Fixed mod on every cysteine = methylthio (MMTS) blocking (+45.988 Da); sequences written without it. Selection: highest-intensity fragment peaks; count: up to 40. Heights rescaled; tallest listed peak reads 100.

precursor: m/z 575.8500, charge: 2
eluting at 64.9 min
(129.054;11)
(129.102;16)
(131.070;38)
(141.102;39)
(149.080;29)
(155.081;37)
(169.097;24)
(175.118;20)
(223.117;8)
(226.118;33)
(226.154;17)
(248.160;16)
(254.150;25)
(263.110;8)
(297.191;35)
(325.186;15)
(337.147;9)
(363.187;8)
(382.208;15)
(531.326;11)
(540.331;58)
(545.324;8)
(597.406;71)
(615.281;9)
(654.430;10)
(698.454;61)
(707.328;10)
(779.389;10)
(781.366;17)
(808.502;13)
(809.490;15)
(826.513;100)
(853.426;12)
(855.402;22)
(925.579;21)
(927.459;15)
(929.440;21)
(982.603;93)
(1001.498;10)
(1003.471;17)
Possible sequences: {"APGVQTPLIVR": "confident"}
Modified residues: none | Monoisotopic mass: 1149.6870 Da | Cleavages seen: 7 of 10 | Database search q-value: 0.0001 | Observed mass: 1149.685 Da | Stretches of unproven order: P7-V10
Labelled peaks:
  141.102 a2
  155.081 internal-PG
  169.097 b2
  175.118 y1
  226.118 b3
  254.150 internal-PGV
  297.191 a4
  325.186 b4
  382.208 internal-PGVQ
  531.326 y10-H2O^2+
  540.331 y10^2+
  597.406 y5
  698.454 y6
  808.502 y7-H2O
  809.490 y7-NH3
  826.513 y7
  925.579 y8
  982.603 y9

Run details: This sample is of Marchantia polymorpha origin. The proteins underwent trypsin digestion. Fragment spectra were generated by HCD and measured on Orbitrap Exploris 480.